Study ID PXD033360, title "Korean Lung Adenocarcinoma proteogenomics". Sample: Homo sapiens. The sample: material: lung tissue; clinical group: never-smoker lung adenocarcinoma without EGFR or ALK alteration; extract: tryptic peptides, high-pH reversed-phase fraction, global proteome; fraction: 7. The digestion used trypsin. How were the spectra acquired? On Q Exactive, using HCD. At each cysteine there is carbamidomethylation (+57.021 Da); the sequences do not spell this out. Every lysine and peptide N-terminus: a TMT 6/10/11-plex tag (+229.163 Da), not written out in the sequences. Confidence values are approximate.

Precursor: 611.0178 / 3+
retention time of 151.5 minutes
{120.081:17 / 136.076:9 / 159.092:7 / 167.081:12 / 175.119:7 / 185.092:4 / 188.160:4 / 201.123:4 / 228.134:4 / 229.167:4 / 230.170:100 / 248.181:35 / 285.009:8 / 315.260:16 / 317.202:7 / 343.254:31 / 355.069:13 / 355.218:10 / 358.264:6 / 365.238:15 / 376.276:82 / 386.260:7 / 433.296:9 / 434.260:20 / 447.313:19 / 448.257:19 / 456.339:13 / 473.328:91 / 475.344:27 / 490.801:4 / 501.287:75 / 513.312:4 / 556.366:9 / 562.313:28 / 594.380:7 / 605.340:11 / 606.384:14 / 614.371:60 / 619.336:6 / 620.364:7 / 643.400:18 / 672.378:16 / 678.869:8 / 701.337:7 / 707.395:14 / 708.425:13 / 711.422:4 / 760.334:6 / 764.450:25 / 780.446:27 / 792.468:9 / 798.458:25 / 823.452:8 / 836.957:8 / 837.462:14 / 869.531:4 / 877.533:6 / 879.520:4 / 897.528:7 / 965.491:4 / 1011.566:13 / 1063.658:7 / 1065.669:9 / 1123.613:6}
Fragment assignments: 230.170 is tag ion, 473.328 is y2, 376.276 is y1, 501.287 is b3, 614.371 is b4, 780.446 is b6-H2O, 798.458 is b6, 643.400 is y4-CH4SO, 707.395 is y4, 1011.566 is b8, 605.340 is prec-NH3^3+, 556.366 is y3-CH4SO, 897.528 is b7, 386.260 is b2, 620.364 is y3, 358.264 is a2, 869.531 is a7, 711.422 is b5, 879.520 is b7-H2O
Match: GVDLPSVNLSM(+15.99)PK (very high)
Mods: oxidation on M11; Theoretical neutral mass: 1830.0327 Da; Precursor mass error: -0.6 ppm; Intensity explained: 52%; Precursor neutral mass: 1830.032 Da; Cleavage: one end was not made by the enzyme